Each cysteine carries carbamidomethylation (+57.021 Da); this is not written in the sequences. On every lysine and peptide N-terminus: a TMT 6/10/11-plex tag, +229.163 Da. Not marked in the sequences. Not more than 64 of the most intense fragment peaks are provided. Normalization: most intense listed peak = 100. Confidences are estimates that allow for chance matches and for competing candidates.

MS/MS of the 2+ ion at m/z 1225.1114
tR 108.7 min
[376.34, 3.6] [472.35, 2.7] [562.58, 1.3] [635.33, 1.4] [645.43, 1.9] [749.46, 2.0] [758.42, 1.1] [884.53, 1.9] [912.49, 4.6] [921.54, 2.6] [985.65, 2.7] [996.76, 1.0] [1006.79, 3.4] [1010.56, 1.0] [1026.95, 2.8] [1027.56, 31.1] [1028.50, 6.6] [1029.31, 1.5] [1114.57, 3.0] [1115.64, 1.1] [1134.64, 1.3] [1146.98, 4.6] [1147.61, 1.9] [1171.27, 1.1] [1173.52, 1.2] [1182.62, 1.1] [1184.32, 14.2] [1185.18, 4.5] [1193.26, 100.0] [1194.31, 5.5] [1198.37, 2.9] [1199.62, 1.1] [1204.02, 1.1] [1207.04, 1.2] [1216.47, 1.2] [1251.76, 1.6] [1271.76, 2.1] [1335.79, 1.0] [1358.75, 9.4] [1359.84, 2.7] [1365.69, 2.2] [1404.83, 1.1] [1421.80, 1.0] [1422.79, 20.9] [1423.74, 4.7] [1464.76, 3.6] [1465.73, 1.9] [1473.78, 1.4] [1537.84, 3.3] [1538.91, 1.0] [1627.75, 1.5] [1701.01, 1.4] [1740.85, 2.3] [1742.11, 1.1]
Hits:
#1 LEYNYN(deam)SHNVYIM(ox)ADK 0.99
Mods: deamidation on N6 and oxidation on M13 | Chemical formula: C104[13C]8H167N23[15N]2O34S | Mass error: +1.9 ppm | Intensity explained: 35% | From protein: Green fluorescent protein (GFP, P42212) | Order not fixed by the main ion series: L1-E2, Y3-N4, H8-N9, Y11-I12, M13-D15
Labelled peaks: 1027.56 -> b6, 1422.79 -> y10, 1028.50 -> b6 M+1, 1423.74 -> y10 M+1, 912.49 -> b5, 1464.76 -> b10, 376.34 -> y1, 1537.84 -> y11, 1114.57 -> b7, 472.35 -> b2, 985.65 -> y6, 1740.85 -> b12, 1365.69 -> b9, 749.46 -> b4, 1465.73 -> b10 M+1, 1115.64 -> b7 M+1, 1538.91 -> y11 M+1, 1010.56 -> b6-NH3

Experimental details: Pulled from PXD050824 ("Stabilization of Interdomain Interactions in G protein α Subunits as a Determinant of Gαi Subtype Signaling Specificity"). Sample species: Homo sapiens. Proteolysis was carried out with trypsin. Acquisition: CID on Orbitrap Fusion. Fragment masses are of low resolution, good to about 0.5 m/z.